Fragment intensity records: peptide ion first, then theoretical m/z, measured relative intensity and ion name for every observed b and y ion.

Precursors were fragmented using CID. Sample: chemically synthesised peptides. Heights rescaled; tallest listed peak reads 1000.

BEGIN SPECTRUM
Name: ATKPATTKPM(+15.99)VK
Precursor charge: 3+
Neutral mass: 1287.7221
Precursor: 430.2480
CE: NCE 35
Product m/z;relative abundance;ion
147.11;73;y1
173.09;122;b2
245.64;73;y4++
246.18;49;y2
301.19;73;b3
309.69;49;y5++
336.19;24;b7++
360.21;73;y6++
398.24;73;b4
400.24;122;b8++
410.73;219;y7++
469.28;49;b5
490.27;732;y4
494.78;951;y9++
522.28;122;b10++
558.83;1000;y10++
570.32;73;b6
571.82;171;b11++
609.35;195;y11++
618.36;73;y5
671.37;122;b7
719.41;24;y6
820.46;24;y7
END SPECTRUM

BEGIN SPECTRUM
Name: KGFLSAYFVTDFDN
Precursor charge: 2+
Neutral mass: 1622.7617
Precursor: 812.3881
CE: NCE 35
Product m/z;relative abundance;ion
248.09;40;y2
333.19;10;b3
395.16;80;y3
446.28;80;b4
507.28;20;b9++
510.18;120;y4
533.31;50;b5
557.80;30;b10++
604.35;180;b6
611.23;510;y5
615.31;110;b11++
688.85;180;b12++
710.30;280;y6
746.36;630;b13++
767.41;470;b7
857.37;280;y7
914.48;420;b8
1013.55;1000;b9
1020.43;110;y8
1091.47;40;y9
1114.59;350;b10
1178.50;90;y10
1229.62;250;b11
1291.58;20;y11
1376.69;220;b12
1491.72;50;b13
END SPECTRUM

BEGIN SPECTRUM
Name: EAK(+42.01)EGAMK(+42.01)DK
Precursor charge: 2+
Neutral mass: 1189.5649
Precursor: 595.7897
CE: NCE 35
Product m/z;relative abundance;ion
262.14;250;y2
371.19;120;b3
432.25;420;y3
495.75;460;y8++
500.24;70;b4
531.27;20;y9++
557.26;10;b5
563.29;540;y4
628.29;40;b6
634.32;150;y5
691.34;1000;y6
759.33;40;b7
820.39;830;y7
929.44;60;b8
990.49;30;y8
1044.47;30;b9
END SPECTRUM